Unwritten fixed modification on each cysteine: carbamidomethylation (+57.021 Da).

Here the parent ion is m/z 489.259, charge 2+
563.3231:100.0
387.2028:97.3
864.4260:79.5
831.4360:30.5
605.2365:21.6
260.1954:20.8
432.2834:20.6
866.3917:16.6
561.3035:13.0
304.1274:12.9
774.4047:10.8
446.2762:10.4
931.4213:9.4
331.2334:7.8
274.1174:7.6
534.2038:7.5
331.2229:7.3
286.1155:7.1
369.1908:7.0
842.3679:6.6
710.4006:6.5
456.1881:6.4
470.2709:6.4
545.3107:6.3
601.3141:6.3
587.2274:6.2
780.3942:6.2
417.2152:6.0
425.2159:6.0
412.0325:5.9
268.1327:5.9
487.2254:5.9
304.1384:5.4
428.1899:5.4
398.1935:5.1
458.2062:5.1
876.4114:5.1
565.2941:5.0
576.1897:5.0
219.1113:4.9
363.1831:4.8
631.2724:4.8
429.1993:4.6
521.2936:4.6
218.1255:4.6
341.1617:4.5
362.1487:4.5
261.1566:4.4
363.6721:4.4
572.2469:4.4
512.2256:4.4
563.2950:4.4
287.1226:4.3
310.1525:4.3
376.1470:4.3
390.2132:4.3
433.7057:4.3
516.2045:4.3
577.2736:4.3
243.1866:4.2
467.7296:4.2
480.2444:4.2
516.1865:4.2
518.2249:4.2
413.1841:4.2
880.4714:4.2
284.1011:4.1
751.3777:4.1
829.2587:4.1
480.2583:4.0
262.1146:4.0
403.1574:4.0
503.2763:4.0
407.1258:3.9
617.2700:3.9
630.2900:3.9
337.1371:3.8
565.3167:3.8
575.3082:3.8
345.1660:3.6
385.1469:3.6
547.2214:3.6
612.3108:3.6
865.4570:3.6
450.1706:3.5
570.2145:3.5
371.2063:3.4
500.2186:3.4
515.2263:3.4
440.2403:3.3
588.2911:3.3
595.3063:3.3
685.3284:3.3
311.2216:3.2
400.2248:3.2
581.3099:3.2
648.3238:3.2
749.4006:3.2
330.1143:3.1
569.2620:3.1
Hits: {"LD(-18.01)GFMTALK": "85%"}
Modifications: dehydration on D2 | Chemical formula: C45H72N10O12S | Monoisotopic mass: 976.5052 Da | Matched intensity: 31% | Bond coverage: 6 of 8 | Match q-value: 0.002 | From protein: Transcriptional regulator xylR (xylR, A0A0H3CCI6) | Residues: 209-217 | Order taken from the database: D2-G3, L8-K9
Matched peaks: 260.1954 is y2 | 268.1327 is b3 | 331.2334 is y3 | 417.2152 is MTAL internal | 432.2834 is y4 | 480.2583 is p-H2O^2 | 545.3107 is y5-H2O | 563.3231 is y5 | 710.4006 is y6 | 749.4006 is y7-H2O | 864.4260 is y8

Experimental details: Sample organism: Caulobacter vibrioides NA1000. Recorded for this sample: strain: NA1000; material: whole cells. Cleaved with trypsin. These spectra were measured on timsTOF Pro.